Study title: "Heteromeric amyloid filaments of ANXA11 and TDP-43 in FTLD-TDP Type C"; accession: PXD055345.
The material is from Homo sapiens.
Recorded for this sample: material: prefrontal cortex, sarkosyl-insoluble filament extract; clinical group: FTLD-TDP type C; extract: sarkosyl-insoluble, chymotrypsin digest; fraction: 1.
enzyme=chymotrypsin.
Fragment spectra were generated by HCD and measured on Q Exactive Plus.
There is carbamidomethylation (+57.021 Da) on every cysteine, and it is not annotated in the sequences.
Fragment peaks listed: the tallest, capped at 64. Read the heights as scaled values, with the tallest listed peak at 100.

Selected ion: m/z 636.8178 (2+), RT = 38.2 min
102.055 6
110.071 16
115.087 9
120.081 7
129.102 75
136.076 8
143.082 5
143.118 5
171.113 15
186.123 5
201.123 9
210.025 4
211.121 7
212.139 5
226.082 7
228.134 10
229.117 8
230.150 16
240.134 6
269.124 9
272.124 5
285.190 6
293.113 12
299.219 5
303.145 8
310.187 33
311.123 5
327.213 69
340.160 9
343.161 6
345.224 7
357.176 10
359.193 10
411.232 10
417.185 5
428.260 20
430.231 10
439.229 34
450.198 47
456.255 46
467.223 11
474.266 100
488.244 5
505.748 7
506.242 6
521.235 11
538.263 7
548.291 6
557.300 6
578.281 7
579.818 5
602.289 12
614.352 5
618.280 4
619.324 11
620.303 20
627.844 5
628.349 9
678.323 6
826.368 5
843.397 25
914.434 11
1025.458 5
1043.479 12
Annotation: y2 +HF = 303.145; y3 +N = 417.185; y7 = 843.397; y8 +A = 914.434; y9 +E = 1043.479; b2 +TK = 230.150; b3 +E = 359.193; b4 +A = 430.231; y7-NH3 = 826.368; y9-H2O = 1025.458; b2-H2O = 212.139; imm(E) = 102.055; imm(H) = 110.071; imm(F) = 120.081
Putative peptide: TKEAPSIENHF (confidence 90%)
Calculated monoisotopic mass: 1271.6146 Da
Cleavages seen: 5 of 10
Protein match: Mitochondrial protein C2orf69 (C2orf69, Q8N8R5)
Residues: 369-379
Species: Homo sapiens